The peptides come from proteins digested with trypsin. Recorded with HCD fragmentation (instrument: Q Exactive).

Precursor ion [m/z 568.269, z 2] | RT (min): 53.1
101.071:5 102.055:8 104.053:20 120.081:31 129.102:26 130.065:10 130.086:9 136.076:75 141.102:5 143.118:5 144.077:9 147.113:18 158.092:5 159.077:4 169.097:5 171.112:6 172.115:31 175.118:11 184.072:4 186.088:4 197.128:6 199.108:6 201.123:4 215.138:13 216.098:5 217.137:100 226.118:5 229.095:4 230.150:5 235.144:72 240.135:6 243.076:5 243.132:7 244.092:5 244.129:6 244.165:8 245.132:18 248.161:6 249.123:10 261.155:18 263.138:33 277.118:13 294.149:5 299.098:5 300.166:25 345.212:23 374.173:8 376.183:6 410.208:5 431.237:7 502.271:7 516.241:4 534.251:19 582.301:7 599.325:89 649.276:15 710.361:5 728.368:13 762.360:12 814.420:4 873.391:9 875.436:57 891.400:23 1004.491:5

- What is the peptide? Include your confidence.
  - MIELDGTDNK | 0.99

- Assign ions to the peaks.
  a2: 217.137
y1-H2O: 129.102
y8: 891.400
immonium M: 104.053
y5: 534.251
b2: 245.132
y2: 261.155
y1: 147.113
y6: 649.276
y7: 762.360
y1-NH3: 130.086
y8-H2O: 873.391
immonium E: 102.055
b3: 374.173
y3: 376.183
y2-NH3: 244.129
y9: 1004.491
y5-H2O: 516.241

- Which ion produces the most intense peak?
  The signal at m/z 217.137 is annotated a2: the first 2 residues (MI), charge 1+, minus CO.

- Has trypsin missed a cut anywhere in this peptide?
  Zero missed sites.